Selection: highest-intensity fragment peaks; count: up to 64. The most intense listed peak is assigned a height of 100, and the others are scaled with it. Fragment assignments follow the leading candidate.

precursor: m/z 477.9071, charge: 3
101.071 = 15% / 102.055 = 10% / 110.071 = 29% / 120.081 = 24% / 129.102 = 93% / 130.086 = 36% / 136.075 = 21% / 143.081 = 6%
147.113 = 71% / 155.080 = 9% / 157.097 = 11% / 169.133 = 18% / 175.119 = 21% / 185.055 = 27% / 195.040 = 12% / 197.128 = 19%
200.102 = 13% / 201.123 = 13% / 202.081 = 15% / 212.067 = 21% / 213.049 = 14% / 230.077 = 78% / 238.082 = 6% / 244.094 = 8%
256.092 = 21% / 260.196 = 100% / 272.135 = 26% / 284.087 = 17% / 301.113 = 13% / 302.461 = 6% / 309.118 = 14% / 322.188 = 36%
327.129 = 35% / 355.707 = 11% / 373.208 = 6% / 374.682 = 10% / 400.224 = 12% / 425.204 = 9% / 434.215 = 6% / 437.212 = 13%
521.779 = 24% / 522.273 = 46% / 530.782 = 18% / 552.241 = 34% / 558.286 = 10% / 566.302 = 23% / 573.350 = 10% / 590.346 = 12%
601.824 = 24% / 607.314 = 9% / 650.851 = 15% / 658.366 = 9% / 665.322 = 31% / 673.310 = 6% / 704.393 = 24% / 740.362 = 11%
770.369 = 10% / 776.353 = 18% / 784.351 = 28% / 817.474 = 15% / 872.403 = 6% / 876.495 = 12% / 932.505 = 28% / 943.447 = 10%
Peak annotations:
* 147.113 = y1
* 260.196 = y2
* 590.346 = y5
* 704.393 = y6
* 817.474 = y7
* 932.505 = y8
* 530.782 = y9 2+
* 566.302 = y10 2+
* 601.824 = y11 2+
* 230.077 = b2
* 301.113 = b3
* 129.102 = y1-H2O
* 130.086 = y1-NH3
* 521.779 = y9-H2O 2+
* 522.273 = y9-NH3 2+
* 212.067 = b2-H2O
* 213.049 = b2-NH3
* 284.087 = b3-NH3
* 202.081 = a2
* 143.081 = internal-AA
* 200.102 = internal-AQ
* 244.094 = internal-QD
* 101.071 = imm Q
Ranking:
  DNAAQDINSKDIK (almost certain)
Modifications: none
Chemical formula: C58H98N18O24
Matched intensity: 52%
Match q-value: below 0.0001
Protein: Eukaryotic translation initiation factor 3 subunit A (100116055, A0A7M7GFH7)
Protein positions: 1055-1067
Species: Nasonia vitripennis
Order taken from the database: D1-N2, S9-D11

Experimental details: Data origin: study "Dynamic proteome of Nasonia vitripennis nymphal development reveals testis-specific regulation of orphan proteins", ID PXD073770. Derived from Nasonia vitripennis. Digestion protease: trypsin. The instrument in this experiment was Q Exactive HF.